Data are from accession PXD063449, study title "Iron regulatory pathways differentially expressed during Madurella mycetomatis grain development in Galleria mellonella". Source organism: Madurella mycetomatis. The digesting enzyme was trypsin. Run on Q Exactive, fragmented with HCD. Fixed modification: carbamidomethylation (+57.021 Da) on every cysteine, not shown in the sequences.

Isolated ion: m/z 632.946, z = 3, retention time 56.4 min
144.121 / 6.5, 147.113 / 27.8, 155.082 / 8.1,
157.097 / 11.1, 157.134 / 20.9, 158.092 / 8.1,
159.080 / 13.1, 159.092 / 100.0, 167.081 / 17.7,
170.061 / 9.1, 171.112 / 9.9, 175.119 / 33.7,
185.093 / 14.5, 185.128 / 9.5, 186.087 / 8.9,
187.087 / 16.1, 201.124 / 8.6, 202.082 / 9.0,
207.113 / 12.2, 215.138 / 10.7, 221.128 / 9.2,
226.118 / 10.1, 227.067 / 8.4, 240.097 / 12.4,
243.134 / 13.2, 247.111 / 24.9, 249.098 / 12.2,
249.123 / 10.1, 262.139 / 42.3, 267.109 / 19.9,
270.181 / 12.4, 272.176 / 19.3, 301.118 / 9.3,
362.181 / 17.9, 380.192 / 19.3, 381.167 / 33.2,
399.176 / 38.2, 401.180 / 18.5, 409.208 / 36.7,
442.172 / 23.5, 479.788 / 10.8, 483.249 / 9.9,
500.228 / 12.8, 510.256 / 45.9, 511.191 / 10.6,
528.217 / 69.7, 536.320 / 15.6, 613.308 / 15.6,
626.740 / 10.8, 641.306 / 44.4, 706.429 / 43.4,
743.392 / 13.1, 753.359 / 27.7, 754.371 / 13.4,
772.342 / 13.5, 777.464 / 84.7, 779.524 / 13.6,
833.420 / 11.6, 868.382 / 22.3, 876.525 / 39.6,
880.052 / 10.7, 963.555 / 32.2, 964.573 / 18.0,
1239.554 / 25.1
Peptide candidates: {"NFHELMEQDGWTFDK": "99%"}
PTMs: none | Elemental formula: C85H117N21O27S | Calculated mass: 1895.8148 Da | Explained intensity: 42% | Bond coverage: 10 of 14 | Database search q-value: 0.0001 | Source protein: Squalene synthase (MMYC01_202557, A0A175W7X6) | Protein's organism: Madurella mycetomatis | Neutral mass: 1895.816 Da | Stretches of unproven order: N1-H3, E7-Q8, G10-W11
Ions assigned:
mz,ion
147.113,y1
159.092,W immonium
262.139,y2
362.181,int. HEL-H2O
380.192,int. HEL
381.167,b3-H2O
399.176,b3
409.208,y3
500.228,a4
510.256,y4
511.191,b4-NH3
528.217,b4
613.308,a5
641.306,b5
753.359,y6
772.342,b6
868.382,y7